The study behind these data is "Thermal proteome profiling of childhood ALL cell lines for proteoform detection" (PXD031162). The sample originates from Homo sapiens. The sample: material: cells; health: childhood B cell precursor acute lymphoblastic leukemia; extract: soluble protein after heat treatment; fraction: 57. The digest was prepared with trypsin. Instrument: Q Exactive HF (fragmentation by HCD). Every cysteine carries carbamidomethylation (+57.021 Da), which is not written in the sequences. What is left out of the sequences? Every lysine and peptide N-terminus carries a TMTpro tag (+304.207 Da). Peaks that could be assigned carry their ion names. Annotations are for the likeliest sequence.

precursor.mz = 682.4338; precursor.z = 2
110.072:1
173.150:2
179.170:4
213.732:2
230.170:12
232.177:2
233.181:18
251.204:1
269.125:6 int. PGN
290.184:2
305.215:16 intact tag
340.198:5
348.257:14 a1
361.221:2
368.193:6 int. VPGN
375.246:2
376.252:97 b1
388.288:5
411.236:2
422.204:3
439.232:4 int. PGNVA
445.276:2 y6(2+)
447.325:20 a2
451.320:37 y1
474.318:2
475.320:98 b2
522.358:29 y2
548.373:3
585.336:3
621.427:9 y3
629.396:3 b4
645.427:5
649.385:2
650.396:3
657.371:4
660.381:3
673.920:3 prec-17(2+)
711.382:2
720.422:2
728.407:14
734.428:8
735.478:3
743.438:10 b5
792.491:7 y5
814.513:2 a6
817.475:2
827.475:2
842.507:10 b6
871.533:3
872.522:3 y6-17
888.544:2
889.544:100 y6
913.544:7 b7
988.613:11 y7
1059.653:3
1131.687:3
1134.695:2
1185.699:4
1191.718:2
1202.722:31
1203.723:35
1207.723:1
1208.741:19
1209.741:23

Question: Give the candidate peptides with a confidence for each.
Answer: AVPGNVAK
How sure: 0.99
Likely also present: SGLSAPPK [z=2] - y2 (548.373), y3 (645.427), b4 (649.385), b5 (720.422), b6 (817.475)